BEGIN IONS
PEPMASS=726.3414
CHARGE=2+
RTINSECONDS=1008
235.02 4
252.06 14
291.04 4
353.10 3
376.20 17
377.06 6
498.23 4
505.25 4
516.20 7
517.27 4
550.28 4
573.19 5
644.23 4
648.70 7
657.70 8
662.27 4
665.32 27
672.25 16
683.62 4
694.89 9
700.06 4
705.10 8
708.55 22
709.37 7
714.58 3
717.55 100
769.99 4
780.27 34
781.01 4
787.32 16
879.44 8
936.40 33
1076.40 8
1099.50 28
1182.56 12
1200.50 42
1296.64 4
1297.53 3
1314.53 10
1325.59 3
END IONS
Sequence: HNTYGVDC(+57.02)EK(+229.16), 0.99
Modifications: carbamidomethylation on C8 and a TMT 6/10/11-plex tag on K10; Chemical formula: C58[13C]4H95N16[15N]O21S; Calculated mass: 1450.6714 Da; Error: -2.1 ppm; Intensity explained: 82%; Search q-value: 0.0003; Taxon: Homo sapiens; Measured neutral mass: 1450.668 Da; Order taken from the database: none
Ion assignments:
717.55: precursor-H2O^2
1200.50: y8
780.27: y4
936.40: y6
1099.50: y7
665.32: y3
376.20: y1
787.32: b7
672.25: b6
252.06: b2
1182.56: y8-H2O
1314.53: y9
1076.40: b9
657.70: y9^2
879.44: y5
516.20: b4
377.06: y1 isotope
573.19: b5
644.23: a6
505.25: y2
550.28: y7^2
235.02: b2-NH3
1296.64: y9-H2O
498.23: b4-H2O
353.10: b3

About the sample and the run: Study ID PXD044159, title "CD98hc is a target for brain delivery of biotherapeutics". The sample derives from Homo sapiens. Digestion protease: trypsin. For these measurements the instrument was Orbitrap Fusion and fragmentation was done by CID. Fragment m/z values are accurate only to about 0.5.